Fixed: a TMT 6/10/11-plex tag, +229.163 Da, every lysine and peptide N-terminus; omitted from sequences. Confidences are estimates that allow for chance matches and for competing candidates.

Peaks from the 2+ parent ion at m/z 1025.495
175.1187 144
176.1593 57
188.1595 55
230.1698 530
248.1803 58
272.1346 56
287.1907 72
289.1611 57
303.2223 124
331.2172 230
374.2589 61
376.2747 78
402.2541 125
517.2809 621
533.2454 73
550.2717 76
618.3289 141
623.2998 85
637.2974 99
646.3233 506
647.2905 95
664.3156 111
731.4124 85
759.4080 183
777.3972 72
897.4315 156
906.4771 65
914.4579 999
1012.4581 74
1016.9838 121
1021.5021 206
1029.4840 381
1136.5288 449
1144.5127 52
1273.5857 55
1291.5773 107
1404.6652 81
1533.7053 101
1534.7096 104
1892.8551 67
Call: TADEIFDDHLNNFNR
Confidence: 99%
Modified residues: only the fixed ones | Elemental formula: C86[13C]4H133N24[15N]O30 | Monoisotopic mass: 2048.9755 Da | Cleavages seen: 13 of 14 | Source protein: Amphiphysin (Amph, Q7KLE5) | Species: Drosophila melanogaster | Stretches of unproven order: N12-F13
Interpreted peaks:
- y1, 175.1187
- whole tag, 230.1698
- y2-NH3, 272.1346
- y2, 289.1611
- a1, 303.2223
- b1, 331.2172
- a2, 374.2589
- b2, 402.2541
- b3, 517.2809
- y4-NH3, 533.2454
- y4, 550.2717
- a4, 618.3289
- b9^2, 637.2974
- b4, 646.3233
- y5-NH3, 647.2905
- y5, 664.3156
- a5, 731.4124
- b5, 759.4080
- y6, 777.3972
- y7-NH3, 897.4315
- b6, 906.4771
- y7, 914.4579
- y8-NH3, 1012.4581
- parent-NH3^2, 1016.9838
- b7, 1021.5021
- y8, 1029.4840
- b8, 1136.5288
- y9, 1144.5127
- b9, 1273.5857
- y10, 1291.5773
- y11, 1404.6652
- y12, 1533.7053
- y12 13C, 1534.7096

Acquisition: Sample organism: Drosophila melanogaster. Sample conditions: run type: fraction series; strain: w1118; material: thorax (skeletal muscle), male; mixed conditions: age 1 week and 8 weeks; fraction: 8. The digest was prepared with trypsin. Spectra were recorded on Orbitrap Fusion using HCD fragmentation.